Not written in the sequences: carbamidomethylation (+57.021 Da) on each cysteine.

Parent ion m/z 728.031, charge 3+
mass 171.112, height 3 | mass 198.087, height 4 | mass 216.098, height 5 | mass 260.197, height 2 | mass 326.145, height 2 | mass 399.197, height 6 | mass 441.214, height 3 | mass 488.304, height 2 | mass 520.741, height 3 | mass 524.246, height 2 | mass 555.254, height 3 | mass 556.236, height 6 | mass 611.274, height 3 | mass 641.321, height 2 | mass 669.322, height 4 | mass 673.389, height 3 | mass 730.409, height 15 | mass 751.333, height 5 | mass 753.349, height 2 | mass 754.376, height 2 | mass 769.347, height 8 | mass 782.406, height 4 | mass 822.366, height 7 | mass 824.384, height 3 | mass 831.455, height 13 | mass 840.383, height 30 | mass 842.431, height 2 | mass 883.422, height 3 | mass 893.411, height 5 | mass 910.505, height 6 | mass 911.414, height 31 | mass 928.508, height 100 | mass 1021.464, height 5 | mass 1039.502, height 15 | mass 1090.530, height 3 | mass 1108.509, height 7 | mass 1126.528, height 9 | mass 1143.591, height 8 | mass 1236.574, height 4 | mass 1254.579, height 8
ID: SPTTHSSAAAQSQPTGGQDLLK
Assignment confidence: very high
Modified residues: none; Molecular formula: C90H148N28O35; Calculated mass: 2181.0662 Da; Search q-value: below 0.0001; Precursor neutral mass: 2181.071 Da; Order not fixed by the main ion series: S1-H5, S7-A8, S12-Q13, G17-Q18, D19-L20, L21-K22
Fragment assignments:
mass 171.112, height 3, ann n/a | mass 198.087, height 4, ann int QS-H2O | mass 216.098, height 5, ann int QS | mass 260.197, height 2, ann y2 | mass 326.145, height 2, ann int THS | mass 399.197, height 6, ann n/a | mass 441.214, height 3, ann n/a | mass 488.304, height 2, ann y4 | mass 520.741, height 3, ann n/a | mass 524.246, height 2, ann b5 | mass 555.254, height 3, ann n/a | mass 556.236, height 6, ann int PTGGQD | mass 611.274, height 3, ann b6 | mass 641.321, height 2, ann n/a | mass 669.322, height 4, ann n/a | mass 673.389, height 3, ann y6 | mass 730.409, height 15, ann y7 | mass 751.333, height 5, ann b8-H2O | mass 753.349, height 2, ann n/a | mass 754.376, height 2, ann n/a | mass 769.347, height 8, ann b8 | mass 782.406, height 4, ann n/a | mass 822.366, height 7, ann b9-H2O | mass 824.384, height 3, ann n/a | mass 831.455, height 13, ann y8 | mass 840.383, height 30, ann b9 | mass 842.431, height 2, ann n/a | mass 883.422, height 3, ann a10 | mass 893.411, height 5, ann b10-H2O | mass 910.505, height 6, ann y9-H2O | mass 911.414, height 31, ann b10 | mass 928.508, height 100, ann y9 | mass 1021.464, height 5, ann b11-H2O | mass 1039.502, height 15, ann y21-NH3++ | mass 1090.530, height 3, ann n/a | mass 1108.509, height 7, ann b12-H2O | mass 1126.528, height 9, ann n/a | mass 1143.591, height 8, ann y11 | mass 1236.574, height 4, ann n/a | mass 1254.579, height 8, ann b13

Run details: The sample material stems from Sordaria macrospora. Recorded for this sample: strain: R19027 (wild type); genotype: wild type; genome: PRJNA391581; material: mycelium; time: 7 days; medium: BMM liquid medium; method: trypsin digestion, pH 8. The peptides come from proteins digested with trypsin.